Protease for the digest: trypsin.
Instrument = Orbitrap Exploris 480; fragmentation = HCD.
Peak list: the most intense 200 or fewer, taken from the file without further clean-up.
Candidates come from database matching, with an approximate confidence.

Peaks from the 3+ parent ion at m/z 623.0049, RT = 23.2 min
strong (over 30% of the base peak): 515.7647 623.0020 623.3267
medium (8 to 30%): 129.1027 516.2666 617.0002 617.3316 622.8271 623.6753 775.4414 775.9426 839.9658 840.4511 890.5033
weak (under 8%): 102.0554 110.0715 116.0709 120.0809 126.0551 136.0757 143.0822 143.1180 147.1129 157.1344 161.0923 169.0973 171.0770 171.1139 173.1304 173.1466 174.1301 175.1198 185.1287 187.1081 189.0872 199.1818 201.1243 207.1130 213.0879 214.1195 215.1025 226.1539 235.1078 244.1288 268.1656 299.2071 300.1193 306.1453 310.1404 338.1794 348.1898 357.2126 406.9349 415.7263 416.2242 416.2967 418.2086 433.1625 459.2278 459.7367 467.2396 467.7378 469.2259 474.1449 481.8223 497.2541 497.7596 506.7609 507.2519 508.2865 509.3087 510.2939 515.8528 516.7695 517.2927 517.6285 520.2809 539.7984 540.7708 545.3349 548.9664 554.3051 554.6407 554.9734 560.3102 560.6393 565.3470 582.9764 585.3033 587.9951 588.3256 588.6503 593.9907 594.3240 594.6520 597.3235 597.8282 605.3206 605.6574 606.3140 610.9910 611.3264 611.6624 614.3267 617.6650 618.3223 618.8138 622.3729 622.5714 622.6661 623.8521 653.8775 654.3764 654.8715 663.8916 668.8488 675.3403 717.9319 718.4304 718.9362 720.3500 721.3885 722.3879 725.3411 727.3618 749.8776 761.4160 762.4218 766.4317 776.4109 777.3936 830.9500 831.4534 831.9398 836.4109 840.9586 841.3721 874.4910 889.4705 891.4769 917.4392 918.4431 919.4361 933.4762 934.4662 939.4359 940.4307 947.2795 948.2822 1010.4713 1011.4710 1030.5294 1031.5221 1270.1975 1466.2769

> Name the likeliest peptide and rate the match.
STEDKIRYLSEEIKR (confidence 99%)

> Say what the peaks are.
102.0554 imm E
136.0757 imm Y
161.0923 a2
171.0770 b2-H2O
175.1198 y1
189.0872 b2
300.1193 b3-H2O
357.2126 internal DKI
415.7263 b7++
416.2242 b7++ 13C
416.2967 y3
433.1625 b4
497.2541 b8++
497.7596 b8++ 13C
517.2927 y12+++
517.6285 y12+++ 13C
545.3349 y4
560.3102 y13+++
560.6393 y13+++ 13C
588.3256 y9-H2O++
593.9907 y14+++
594.3240 y14+++ 13C
597.3235 b10++
597.8282 b10++ 13C
617.0002 precursor-H2O+++
617.3316 precursor-H2O+++ 13C
617.6650 precursor-H2O+++ 13C2
623.0020 precursor+++
653.8775 y10++
654.3764 y10++ 13C
717.9319 y11++
718.4304 y11++ 13C
718.9362 y11++ 13C2
761.4160 y6
762.4218 y6 13C
766.4317 y12-H2O++
775.4414 y12++
775.9426 y12++ 13C
830.9500 y13-H2O++
831.4534 y13-H2O++ 13C
839.9658 y13++
874.4910 y7
890.5033 y14++